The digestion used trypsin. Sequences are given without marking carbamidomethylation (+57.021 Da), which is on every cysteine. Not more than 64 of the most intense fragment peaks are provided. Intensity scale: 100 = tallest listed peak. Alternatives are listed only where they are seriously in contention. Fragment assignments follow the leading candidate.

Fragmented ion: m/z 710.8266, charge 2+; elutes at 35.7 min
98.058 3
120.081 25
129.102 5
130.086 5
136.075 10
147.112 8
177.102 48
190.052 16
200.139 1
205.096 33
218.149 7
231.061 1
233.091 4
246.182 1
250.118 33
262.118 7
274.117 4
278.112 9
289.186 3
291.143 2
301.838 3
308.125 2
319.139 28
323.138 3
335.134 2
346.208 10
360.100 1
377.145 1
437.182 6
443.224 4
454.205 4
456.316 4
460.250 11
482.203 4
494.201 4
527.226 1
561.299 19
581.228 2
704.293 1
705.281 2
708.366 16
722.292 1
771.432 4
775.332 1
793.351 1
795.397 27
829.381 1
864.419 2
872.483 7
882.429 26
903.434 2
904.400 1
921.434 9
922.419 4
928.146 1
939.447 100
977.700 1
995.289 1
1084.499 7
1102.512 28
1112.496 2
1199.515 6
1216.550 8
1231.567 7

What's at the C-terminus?
It is lysine (K).

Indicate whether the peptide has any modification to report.
None to report.

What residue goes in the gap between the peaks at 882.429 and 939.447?
Spacing 57.018 -> glycine (G), residue mass 57.021.

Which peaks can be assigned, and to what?
y1 (147.11), y2 (218.15), y3 (289.19), y4 (346.21), y5 (460.25), y6 (561.30), y7 (708.37), y8 (795.40), y9 (882.43), y10 (939.45), y11 (1102.51), y12 (1216.55), b2 (205.10), b3 (319.14), b4 (482.20), y1-18 (129.10), y1-17 (130.09), y2-18 (200.14), y5-17 (443.22), y9-18 (864.42), y10-18 (921.43), y10-17 (922.42), y11-18 (1084.50), a2 (177.10), a3 (291.14), a4 (454.21), internal NY-28 (250.12), internal FN (262.12), internal NY (278.11), internal YGS (308.13), internal NYG (335.13), imm(F) (120.08), imm(Y) (136.08)

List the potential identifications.
GFNYGSSFTNGAAK
P(correct): 99%

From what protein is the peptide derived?
Probable glucan endo-1,3-beta-glucosidase eglC (SMACR_00971, A0A8S8ZLF7), residues 23 to 36.

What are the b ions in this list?
b2, b3 and b4.

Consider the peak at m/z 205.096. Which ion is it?
Ion b2 is the peak at m/z 205.096: the first 2 residues (GF), charge 1+.